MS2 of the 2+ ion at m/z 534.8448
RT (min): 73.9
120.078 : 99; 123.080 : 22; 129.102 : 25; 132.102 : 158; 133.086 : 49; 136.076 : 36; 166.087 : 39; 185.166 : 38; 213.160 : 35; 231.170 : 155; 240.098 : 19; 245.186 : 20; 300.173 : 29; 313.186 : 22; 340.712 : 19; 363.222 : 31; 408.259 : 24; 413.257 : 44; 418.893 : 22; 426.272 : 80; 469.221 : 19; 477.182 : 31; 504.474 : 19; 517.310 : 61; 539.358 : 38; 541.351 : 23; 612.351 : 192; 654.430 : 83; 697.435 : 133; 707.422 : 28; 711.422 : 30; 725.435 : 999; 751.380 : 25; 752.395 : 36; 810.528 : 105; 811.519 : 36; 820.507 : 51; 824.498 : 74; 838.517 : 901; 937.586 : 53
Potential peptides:
  SPKLWILVL | very high
Chemical formula: C54H89N11O11; Calculated monoisotopic mass: 1067.6743 Da; Mass error: +0.7 ppm; Share of listed intensity explained: 78%; Bonds covered: 6 of 8; Order taken from the database: S1-K3
Ions assigned: 725.435 (b(6)); 838.517 (b(7)); 612.351 (b(5)); 132.102 (y(1)); 231.170 (y(2)); 697.435 (a(6)); 810.528 (a(7)); 426.272 (b(4)); 937.586 (b(8)); 820.507 (b(7)-H2O); 413.257 (LWI internal); 213.160 (y(2)-H2O); 363.222 (b(6)^2); 300.173 (LW internal); 707.422 (b(6)-H2O); 408.259 (b(4)-H2O); 541.351 (KLWI internal); 313.186 (b(3))

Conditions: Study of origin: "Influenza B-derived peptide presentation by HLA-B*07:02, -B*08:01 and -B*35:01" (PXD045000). Material from Homo sapiens was analysed. Conditions of this sample: strain: C1R.B*07:02; material: B-lymphoblastoid cells; genotype: transfected with HLA-B*07:02; treatment: uninfected; extract: HLA class I peptides immunopurified with W6/32 antibody; fraction: pool 7. Digestion protocol: none (no protease). MS instrument: Q Exactive.